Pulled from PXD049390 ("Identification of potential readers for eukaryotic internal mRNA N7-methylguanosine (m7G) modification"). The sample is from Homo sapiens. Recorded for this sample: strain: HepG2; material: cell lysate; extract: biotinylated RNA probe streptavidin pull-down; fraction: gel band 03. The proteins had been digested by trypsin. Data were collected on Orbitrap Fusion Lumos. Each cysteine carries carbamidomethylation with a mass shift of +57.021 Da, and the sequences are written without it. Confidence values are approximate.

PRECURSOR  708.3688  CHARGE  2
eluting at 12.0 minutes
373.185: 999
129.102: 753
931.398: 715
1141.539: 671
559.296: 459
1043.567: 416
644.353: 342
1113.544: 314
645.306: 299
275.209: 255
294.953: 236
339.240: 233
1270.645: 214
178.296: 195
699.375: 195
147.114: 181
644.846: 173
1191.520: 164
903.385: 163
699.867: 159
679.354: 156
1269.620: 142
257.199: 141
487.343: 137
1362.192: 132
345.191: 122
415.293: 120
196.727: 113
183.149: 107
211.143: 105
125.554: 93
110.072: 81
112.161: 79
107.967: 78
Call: RTDPECTAPIKK
Reliability: 0.90
Mods: only the fixed ones
Theoretical neutral mass: 1414.7238 Da
Error: -0.6 ppm
Intensity explained: 57%
Cleavages seen: 4 of 11
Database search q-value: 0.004
Protein match: Cap-specific mRNA (nucleoside-2'-O-)-methyltransferase 1 (CMTR1, Q8N1G2)
Taxon: Homo sapiens
Neutral mass: 1414.723 Da
Annotated peaks: y1-H2O = 129.102, y1 = 147.114, internal PI-CO = 183.149, internal PI = 211.143, y2-H2O = 257.199, y2 = 275.209, internal PIK = 339.240, a3 = 345.191, b3 = 373.185, b8 = 931.398, y9 = 1043.567, a10 = 1113.544, b10 = 1141.539